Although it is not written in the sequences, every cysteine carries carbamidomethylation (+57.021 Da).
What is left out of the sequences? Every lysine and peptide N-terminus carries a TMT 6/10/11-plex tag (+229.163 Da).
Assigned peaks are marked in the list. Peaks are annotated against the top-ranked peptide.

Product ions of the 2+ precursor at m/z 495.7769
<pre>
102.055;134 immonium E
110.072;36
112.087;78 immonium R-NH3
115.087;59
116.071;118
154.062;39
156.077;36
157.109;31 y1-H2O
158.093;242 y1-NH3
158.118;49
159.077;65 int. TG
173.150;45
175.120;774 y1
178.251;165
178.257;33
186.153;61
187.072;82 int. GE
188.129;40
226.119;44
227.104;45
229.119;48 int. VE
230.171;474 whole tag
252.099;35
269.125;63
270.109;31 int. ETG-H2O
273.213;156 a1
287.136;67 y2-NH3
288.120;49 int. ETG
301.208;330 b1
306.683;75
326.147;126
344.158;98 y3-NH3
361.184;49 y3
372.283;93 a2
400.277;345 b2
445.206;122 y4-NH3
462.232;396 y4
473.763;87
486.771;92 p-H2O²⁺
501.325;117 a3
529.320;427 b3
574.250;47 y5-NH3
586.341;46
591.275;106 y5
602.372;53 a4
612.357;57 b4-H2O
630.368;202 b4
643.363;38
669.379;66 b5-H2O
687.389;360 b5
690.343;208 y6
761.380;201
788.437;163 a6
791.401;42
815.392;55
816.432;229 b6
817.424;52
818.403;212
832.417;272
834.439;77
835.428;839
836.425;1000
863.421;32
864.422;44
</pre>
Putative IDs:
- AVETGER (near certain, 99%)
Chemical formula: C38[13C]4H72N11[15N]O15 | Explained intensity: 59% | Bond coverage: 6 of 6 | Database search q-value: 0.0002 | Species: Desulfitobacterium hafniense | Order not shown by the fragments: none

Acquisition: The sample was prepared from Desulfitobacterium hafniense DCB-2. Conditions of this sample: strain: DCB-2; material: cells; extract: OFF-Gel peptide fraction; fraction: 02. Proteolysis: trypsin. The spectra come from Orbitrap Fusion Lumos, and fragmentation was by HCD.